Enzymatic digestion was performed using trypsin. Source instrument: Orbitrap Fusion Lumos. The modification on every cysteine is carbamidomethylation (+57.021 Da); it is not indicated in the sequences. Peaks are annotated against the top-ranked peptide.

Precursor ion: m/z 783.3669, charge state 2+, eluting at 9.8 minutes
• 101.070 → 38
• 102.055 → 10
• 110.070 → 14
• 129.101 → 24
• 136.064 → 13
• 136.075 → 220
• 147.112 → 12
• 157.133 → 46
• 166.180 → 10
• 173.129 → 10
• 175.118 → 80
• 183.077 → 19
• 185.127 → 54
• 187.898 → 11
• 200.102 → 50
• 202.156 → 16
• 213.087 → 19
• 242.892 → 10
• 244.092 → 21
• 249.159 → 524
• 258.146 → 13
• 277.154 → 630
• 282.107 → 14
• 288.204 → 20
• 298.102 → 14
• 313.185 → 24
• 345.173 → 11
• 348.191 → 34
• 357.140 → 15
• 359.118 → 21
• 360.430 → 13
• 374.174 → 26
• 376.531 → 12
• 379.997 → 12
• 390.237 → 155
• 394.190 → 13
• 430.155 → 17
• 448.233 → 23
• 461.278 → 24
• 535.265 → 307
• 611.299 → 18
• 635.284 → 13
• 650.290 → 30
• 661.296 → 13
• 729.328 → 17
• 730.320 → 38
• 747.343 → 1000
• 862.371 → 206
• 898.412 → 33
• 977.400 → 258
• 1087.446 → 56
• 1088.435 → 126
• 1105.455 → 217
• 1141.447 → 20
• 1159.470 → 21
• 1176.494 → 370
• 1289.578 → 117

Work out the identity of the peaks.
[(175.118, "y1+"), (288.204, "y2+"), (448.233, "y3+"), (535.265, "y4+"), (650.290, "y5+"), (747.343, "y6+"), (374.174, "y6++"), (862.371, "y7+"), (977.400, "y8+"), (1105.455, "y9+"), (1176.494, "y10+"), (1289.578, "y11+"), (277.154, "b2+"), (390.237, "b3+"), (461.278, "b4+"), (729.328, "y6-H2O+"), (730.320, "y6-NH3+"), (1087.446, "y9-H2O+"), (1088.435, "y9-NH3+"), (1159.470, "y10-NH3+"), (249.159, "a2+"), (157.133, "internal LA-CO"), (185.127, "internal LA"), (200.102, "internal AQ"), (213.087, "internal DP"), (244.092, "internal QD"), (313.185, "internal LAQ"), (348.191, "internal YLA"), (359.118, "internal QDD"), (430.155, "internal AQDD"), (101.070, "imm(Q)"), (136.075, "imm(Y)")]

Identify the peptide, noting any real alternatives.
LYLAQDDPDSCLR (confidence 0.99)

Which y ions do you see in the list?
y1, y2, y3, y4, y5, y6, y7, y8, y9, y10 and y11.

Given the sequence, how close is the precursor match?
Calc. m/z 783.3669, error +0.1 ppm.

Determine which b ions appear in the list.
b2, b3 and b4.

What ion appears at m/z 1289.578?
The identity of the m/z 1289.578 peak is y11+: the last 11 residues (LAQDDPDSCLR), charge 1+.